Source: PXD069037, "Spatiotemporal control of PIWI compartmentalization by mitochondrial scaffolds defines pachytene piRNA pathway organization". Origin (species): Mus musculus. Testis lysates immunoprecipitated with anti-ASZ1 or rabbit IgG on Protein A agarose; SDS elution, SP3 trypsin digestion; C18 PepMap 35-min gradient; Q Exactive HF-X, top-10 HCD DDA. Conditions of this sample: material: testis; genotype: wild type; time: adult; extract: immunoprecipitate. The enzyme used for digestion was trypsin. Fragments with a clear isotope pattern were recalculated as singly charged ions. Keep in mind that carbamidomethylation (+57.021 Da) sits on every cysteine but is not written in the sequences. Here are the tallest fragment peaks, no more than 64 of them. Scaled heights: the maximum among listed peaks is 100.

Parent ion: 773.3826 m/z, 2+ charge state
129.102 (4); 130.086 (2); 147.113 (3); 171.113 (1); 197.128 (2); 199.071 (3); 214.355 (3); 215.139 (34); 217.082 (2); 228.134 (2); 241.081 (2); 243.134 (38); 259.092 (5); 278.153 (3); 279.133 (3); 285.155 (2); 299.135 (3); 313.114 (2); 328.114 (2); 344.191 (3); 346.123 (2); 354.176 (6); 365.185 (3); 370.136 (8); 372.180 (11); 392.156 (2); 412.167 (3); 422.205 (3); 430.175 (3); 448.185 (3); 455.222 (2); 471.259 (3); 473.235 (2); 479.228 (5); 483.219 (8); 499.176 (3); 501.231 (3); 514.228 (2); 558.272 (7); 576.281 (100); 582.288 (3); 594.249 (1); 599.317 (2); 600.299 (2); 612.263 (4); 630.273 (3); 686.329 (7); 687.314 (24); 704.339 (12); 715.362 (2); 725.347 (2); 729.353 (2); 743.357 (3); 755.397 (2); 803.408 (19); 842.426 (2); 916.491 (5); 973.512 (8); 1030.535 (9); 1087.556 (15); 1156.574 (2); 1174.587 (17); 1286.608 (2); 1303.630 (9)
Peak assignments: 147.113 y1 +K, 278.153 y2 +M, 365.185 y3 +S, 422.205 y4 +G, 479.228 y5 +G, 576.281 y6 +P, 704.339 y7 +Q, 803.408 y8 +V, 916.491 y9 +L, 973.512 y10 +G, 1030.535 y11 +G, 1087.556 y12 +G, 1174.587 y13 +S, 1303.630 y14 +E, 243.134 b2 +LE, 372.180 b3 +E, 630.273 b7, 743.357 b8 +L, 842.426 b9 +V, 129.102 y1-18, 130.086 y1-17, 558.272 y6-18, 686.329 y7-18, 687.314 y7-17, 1156.574 y13-18, 1286.608 y14-17, 612.263 b7-18, 725.347 b8-18, 215.139 a2, 715.362 a8, 171.113 internal-GL, 199.071 internal-ES-18, 217.082 internal-ES, 228.134 internal-VQ, 241.081 internal-EE-18, 259.092 internal-EE, 285.155 internal-GGGL, 299.135 internal-PGGS, 328.114 internal-EES-18, 346.123 internal-EES, 430.175 internal-PGGSM
Best hit: LEESGGGLVQPGGSMK - 70%; or IEESGGGLVQPGGSMK - 25%
Observed mass: 1544.751 Da